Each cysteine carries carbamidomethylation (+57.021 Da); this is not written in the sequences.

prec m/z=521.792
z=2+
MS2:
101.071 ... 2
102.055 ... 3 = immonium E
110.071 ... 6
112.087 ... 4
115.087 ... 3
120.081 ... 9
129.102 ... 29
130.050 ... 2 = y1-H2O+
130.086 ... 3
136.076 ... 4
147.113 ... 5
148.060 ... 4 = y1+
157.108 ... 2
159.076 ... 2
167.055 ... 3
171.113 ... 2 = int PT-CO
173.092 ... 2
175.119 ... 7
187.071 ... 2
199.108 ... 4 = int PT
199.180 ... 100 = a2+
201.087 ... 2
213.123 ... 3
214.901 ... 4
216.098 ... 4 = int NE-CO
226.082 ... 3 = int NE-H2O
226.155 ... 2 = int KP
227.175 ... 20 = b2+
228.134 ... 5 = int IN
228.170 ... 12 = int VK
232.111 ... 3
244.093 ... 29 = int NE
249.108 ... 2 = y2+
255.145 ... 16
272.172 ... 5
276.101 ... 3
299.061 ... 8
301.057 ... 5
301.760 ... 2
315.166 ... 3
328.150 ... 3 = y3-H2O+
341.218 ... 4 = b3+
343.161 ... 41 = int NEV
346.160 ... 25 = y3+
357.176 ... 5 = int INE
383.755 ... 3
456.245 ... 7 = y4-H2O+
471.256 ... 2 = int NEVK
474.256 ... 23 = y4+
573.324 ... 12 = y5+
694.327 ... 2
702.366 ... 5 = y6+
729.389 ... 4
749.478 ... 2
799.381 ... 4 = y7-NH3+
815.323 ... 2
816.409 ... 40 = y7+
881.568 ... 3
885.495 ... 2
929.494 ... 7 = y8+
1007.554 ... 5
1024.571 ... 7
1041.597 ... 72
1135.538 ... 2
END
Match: IINEVKPTE
Confidence: high
PTMs: none | Elemental formula: C46H79N11O16 | Theoretical neutral mass: 1041.5706 Da | Explained intensity: 61% | Backbone bonds with an ion: 8 of 8 | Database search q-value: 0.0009 | Measured neutral mass: 1041.569 Da | Peptide ends: one end was not made by the enzyme

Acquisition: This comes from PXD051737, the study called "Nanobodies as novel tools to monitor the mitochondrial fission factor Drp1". The biological source of the sample is Homo sapiens. Sample details: strain: U2OS; material: cell lysate pull-down (bound fraction); extract: nanotrap immunoprecipitation. Peptides were generated by digestion with trypsin. Recorded on Q Exactive HF. Multiply charged fragments may be listed at their singly charged m/z, since the data were charge-deconvoluted.